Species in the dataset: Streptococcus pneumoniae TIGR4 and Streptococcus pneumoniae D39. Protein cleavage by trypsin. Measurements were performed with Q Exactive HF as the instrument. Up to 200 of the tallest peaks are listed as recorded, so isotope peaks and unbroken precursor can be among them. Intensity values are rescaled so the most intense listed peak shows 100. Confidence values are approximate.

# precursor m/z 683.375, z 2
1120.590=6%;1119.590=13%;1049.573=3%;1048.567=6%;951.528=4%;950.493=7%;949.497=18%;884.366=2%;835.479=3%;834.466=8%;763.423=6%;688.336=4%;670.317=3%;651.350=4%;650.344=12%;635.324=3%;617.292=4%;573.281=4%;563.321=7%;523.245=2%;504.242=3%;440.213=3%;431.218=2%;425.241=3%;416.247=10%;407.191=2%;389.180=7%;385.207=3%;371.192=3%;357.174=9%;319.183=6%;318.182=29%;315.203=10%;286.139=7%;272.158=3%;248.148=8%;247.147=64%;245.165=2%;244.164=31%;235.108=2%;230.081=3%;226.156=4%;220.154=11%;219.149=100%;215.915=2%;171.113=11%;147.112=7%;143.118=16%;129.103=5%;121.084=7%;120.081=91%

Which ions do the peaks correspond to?
F immonium (120.081); F immonium iso1 (121.084); y1-H2O (129.103); int. VA-CO (143.118); y1 (147.112); int. VA (171.113); a2 (219.149); a2 iso1 (220.154); y2-H2O (226.156); int. SF (235.108); y2 (244.164); y2 iso1 (245.165); b2 (247.147); b2 iso1 (248.148); int. ALS (272.158); int. AVD (286.139); y3 (315.203); b3 (318.182); b3 iso1 (319.183); int. AVDA (357.174); int. VAVD (385.207); int. SFTA (407.191); y4 (416.247); y5 (563.321); y6 (650.344); y6 iso1 (651.350); y7 (763.423); y8 (834.466); y9 (949.497); y9 iso1 (950.493); y10 (1048.567); y10 iso1 (1049.573); y11 (1119.590); y11 iso1 (1120.590)

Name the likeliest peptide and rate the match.
FVAVDALSFTAPK (99%)